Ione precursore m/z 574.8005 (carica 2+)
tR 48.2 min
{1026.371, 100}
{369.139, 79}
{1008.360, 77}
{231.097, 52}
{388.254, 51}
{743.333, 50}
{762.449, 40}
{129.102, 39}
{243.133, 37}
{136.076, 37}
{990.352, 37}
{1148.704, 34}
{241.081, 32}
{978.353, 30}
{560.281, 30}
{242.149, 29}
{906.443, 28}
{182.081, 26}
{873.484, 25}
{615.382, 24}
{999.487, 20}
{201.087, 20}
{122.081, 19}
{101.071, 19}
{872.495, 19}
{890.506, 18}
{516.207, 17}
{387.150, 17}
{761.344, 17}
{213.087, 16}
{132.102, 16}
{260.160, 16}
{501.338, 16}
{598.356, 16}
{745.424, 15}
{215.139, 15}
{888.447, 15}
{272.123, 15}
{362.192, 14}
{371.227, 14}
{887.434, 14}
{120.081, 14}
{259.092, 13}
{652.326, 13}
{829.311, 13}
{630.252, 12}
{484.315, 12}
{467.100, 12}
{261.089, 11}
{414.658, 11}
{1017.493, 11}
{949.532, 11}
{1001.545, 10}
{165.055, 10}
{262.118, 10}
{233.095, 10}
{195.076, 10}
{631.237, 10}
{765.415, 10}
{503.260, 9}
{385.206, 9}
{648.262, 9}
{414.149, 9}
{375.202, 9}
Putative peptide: EEQFNIKQI (0.99)
Modified residues: none; Monoisotopic mass: 1147.5873 Da; Matched intensity: 51%; Bonds covered: 7 of 8; Neutral mass: 1147.586 Da; Order taken from the database: none
Peak assignments: 369.139 (b3-H2O); 231.097 (a2); 388.254 (y3); 743.333 (b6-H2O); 762.449 (y6); 243.133 (y2-NH3); 241.081 (b2-H2O); 242.149 (y2-H2O); 873.484 (y7-NH3); 615.382 (y5); 999.487 (b8-H2O); 101.071 (imm Q); 890.506 (y7); 516.207 (b4-H2O); 387.150 (b3); 761.344 (b6); 132.102 (y1); 260.160 (y2); 501.338 (y4); 598.356 (y5-NH3); 745.424 (y6-NH3); 371.227 (y3-NH3); 120.081 (imm F); 259.092 (b2); 630.252 (b5-H2O); 484.315 (y4-NH3); 1017.493 (b8); 1001.545 (y8-H2O); 262.118 (internal FN); 631.237 (b5-NH3); 503.260 (internal QFNI); 648.262 (b5); 375.202 (internal FNI)

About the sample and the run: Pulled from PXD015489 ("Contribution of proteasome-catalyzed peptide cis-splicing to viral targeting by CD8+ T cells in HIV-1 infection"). The sample material stems from Homo sapiens. Recorded for this sample: strain: C8166; material: T cell line cells; treatment: HIV-1 IIIB infection; extract: HLA class I-bound peptides (W6/32 immunoprecipitation). Keep in mind that nobody digested this sample with a protease before measuring it. Run on Orbitrap Fusion Lumos.